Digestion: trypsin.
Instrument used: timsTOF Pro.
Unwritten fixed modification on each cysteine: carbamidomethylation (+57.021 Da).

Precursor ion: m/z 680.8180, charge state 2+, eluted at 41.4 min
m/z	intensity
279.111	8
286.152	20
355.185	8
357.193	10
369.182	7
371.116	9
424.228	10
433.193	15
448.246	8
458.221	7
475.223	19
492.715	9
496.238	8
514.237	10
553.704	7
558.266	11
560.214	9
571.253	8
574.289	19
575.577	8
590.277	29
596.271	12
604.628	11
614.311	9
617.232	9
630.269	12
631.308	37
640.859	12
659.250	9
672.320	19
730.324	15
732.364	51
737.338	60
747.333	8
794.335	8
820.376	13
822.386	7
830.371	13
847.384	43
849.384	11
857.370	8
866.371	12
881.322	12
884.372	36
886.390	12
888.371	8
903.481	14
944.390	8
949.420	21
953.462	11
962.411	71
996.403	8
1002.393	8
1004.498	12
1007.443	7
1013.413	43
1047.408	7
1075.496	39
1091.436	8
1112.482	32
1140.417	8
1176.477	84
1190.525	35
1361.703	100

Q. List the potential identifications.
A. GLDLDDTGVDNAR
How sure: 99%

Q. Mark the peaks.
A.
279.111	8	unassigned
286.152	20	unassigned
355.185	8	unassigned
357.193	10	unassigned
369.182	7	unassigned
371.116	9	unassigned
424.228	10	unassigned
433.193	15	unassigned
448.246	8	unassigned
458.221	7	unassigned
475.223	19	y4
492.715	9	unassigned
496.238	8	b5-H2O
514.237	10	unassigned
553.704	7	unassigned
558.266	11	unassigned
560.214	9	unassigned
571.253	8	unassigned
574.289	19	y5
575.577	8	unassigned
590.277	29	unassigned
596.271	12	unassigned
604.628	11	unassigned
614.311	9	unassigned
617.232	9	unassigned
630.269	12	unassigned
631.308	37	y6
640.859	12	unassigned
659.250	9	unassigned
672.320	19	unassigned
730.324	15	b7
732.364	51	y7
737.338	60	unassigned
747.333	8	unassigned
794.335	8	unassigned
820.376	13	unassigned
822.386	7	unassigned
830.371	13	y8-NH3
847.384	43	y8
849.384	11	unassigned
857.370	8	unassigned
866.371	12	unassigned
881.322	12	unassigned
884.372	36	unassigned
886.390	12	unassigned
888.371	8	unassigned
903.481	14	unassigned
944.390	8	y9-H2O
949.420	21	unassigned
953.462	11	unassigned
962.411	71	y9
996.403	8	unassigned
1002.393	8	unassigned
1004.498	12	unassigned
1007.443	7	unassigned
1013.413	43	unassigned
1047.408	7	unassigned
1075.496	39	y10
1091.436	8	unassigned
1112.482	32	unassigned
1140.417	8	unassigned
1176.477	84	unassigned
1190.525	35	y11
1361.703	100	unassigned

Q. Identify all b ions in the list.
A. b7.